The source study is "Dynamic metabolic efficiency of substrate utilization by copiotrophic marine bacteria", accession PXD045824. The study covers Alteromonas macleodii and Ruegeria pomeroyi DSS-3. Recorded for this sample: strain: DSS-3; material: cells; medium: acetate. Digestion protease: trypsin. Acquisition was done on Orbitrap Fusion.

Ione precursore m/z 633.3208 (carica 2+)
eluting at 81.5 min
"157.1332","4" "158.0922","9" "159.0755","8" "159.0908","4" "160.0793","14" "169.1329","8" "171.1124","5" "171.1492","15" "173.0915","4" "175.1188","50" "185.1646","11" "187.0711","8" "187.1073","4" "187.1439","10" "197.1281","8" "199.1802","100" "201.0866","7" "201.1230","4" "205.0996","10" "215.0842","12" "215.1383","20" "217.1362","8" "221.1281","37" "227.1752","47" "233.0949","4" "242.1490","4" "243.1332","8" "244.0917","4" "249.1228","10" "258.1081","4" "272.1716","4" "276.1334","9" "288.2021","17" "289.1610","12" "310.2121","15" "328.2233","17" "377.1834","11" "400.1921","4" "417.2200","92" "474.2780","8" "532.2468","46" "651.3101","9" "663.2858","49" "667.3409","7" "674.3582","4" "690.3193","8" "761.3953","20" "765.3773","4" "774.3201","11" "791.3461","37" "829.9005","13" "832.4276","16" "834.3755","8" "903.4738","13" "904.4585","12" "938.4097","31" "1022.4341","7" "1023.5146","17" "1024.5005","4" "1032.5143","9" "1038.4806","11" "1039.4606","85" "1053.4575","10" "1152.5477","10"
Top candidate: LEGDALTYDIR
Estimated probability: 50%
Competing matches: TLTDPATYDIR [40%]
Different peptides fit this precursor.
Measured neutral mass: 1264.627 Da
Marked peaks for the leading candidate:
mz,ion
175.1188,y1
288.2021,y2
667.3409,y5
1023.5146,y9
1152.5477,y10
243.1332,b2
158.0922,y1-NH3
215.1383,a2